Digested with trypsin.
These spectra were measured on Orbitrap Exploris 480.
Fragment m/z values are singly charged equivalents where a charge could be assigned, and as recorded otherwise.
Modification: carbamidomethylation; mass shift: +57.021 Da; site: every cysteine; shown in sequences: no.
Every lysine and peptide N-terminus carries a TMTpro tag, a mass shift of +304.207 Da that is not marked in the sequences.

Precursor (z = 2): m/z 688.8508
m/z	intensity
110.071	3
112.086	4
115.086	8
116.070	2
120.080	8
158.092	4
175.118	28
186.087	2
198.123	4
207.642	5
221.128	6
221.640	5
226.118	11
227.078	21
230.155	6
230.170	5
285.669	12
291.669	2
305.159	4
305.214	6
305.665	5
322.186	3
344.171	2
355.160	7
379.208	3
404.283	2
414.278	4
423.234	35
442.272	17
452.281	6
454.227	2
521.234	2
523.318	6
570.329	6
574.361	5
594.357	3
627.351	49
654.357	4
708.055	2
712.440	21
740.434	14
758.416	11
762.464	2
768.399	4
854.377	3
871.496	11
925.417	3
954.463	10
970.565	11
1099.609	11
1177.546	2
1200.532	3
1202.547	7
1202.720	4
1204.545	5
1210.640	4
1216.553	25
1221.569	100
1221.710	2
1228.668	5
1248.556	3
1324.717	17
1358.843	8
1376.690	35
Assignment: FAMNADTFR (99%)
Modified residues: only the fixed ones
Calculated monoisotopic mass: 1375.6879 Da
Error: -0.6 ppm
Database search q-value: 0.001
Stretches of unproven order: A5-D6
Labelled peaks:
112.086: imm(R-NH3)
120.080: imm(F)
158.092: y1-NH3
175.118: y1
305.214: cleaved tag
322.186: y2
423.234: y3
452.281: b1
521.234: y4-NH3
523.318: b2
654.357: b3
768.399: b4
854.377: y7
925.417: y8
954.463: b6
1376.690: precursor